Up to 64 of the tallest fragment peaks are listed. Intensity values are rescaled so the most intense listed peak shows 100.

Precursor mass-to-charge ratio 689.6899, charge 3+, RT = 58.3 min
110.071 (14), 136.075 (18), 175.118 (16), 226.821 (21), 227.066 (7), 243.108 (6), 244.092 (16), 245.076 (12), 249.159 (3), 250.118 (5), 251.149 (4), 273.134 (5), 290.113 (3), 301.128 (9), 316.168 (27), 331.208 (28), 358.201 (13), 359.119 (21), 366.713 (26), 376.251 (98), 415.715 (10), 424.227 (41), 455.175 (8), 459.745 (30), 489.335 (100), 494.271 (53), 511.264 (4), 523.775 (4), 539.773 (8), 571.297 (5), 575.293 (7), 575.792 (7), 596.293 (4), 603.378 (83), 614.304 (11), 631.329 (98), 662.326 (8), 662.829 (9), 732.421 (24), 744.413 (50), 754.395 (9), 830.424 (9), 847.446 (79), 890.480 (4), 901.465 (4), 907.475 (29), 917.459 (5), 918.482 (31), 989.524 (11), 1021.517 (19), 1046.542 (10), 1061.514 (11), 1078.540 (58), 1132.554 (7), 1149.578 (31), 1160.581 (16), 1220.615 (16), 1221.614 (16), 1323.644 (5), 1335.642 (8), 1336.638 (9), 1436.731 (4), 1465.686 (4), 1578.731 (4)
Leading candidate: [+304.2071]-AINEDAAGNYIHYGVR, probability 99%
Calculated monoisotopic mass: 2066.0506 Da; Mass error: -1.3 ppm; Matched intensity: 84%; Bonds covered: 14 of 15; Measured neutral mass: 2066.048 Da; Residues the ladder does not order: G14-V15
Assigned peaks:
110.071 14 imm. H
136.075 18 imm. Y
175.118 16 y1
226.821 21 none
227.066 7 internal ED-H2O
243.108 6 internal AGN
244.092 16 internal NE
245.076 12 internal ED
249.159 3 none
250.118 5 none
251.149 4 internal IH
273.134 5 internal HY-CO
290.113 3 none
301.128 9 internal HY
316.168 27 y5²⁺
331.208 28 y3
358.201 13 none
359.119 21 internal NED
366.713 26 none
376.251 98 b1
415.715 10 none
424.227 41 none
455.175 8 none
459.745 30 none
489.335 100 b2
494.271 53 y4
511.264 4 y8²⁺
523.775 4 none
539.773 8 y9²⁺
571.297 5 none
575.293 7 y10²⁺
575.792 7 y10²⁺+i
596.293 4 none
603.378 83 b3
614.304 11 y5-NH3
631.329 98 y5
662.326 8 none
662.829 9 none
732.421 24 b4
744.413 50 y6
754.395 9 none
830.424 9 b5-NH3
847.446 79 b5
890.480 4 none
901.465 4 b6-NH3
907.475 29 y7
917.459 5 none
918.482 31 b6
989.524 11 b7
1021.517 19 y8
1046.542 10 b8
1061.514 11 y9-NH3
1078.540 58 y9
1132.554 7 y10-NH3
1149.578 31 y10
1160.581 16 b9
1220.615 16 y11
1221.614 16 y11+i
1323.644 5 b10
1335.642 8 y12
1336.638 9 y12+i
1436.731 4 b11
1465.686 4 none
1578.731 4 y14

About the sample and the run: The sample was digested using trypsin. Instrument: Orbitrap Fusion Lumos.